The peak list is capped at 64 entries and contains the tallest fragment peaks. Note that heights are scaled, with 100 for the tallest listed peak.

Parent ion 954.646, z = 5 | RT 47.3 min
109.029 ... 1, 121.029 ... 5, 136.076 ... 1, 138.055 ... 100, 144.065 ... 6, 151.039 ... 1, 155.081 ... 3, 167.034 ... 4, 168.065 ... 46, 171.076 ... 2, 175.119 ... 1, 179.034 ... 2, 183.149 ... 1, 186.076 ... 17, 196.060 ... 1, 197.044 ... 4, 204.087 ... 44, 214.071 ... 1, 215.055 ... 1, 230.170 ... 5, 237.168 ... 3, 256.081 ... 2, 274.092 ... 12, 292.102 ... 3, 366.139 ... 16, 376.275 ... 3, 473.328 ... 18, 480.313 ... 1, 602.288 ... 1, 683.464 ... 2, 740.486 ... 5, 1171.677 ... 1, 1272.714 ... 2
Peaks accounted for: -
Peptide: unknown
Neutral mass: 4768.194 Da

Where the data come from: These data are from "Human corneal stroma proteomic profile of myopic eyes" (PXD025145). Sample from Homo sapiens. Recorded for this sample: run type: fraction series; material: corneal stroma tissue (surgical lenticule); clinical group: myopia; tmt channels: low myopia (3 pools) and high myopia (3 pools); fraction: fraction 8. Proteolytic enzyme: trypsin. Spectra were acquired by HCD fragmentation; the instrument was Q Exactive.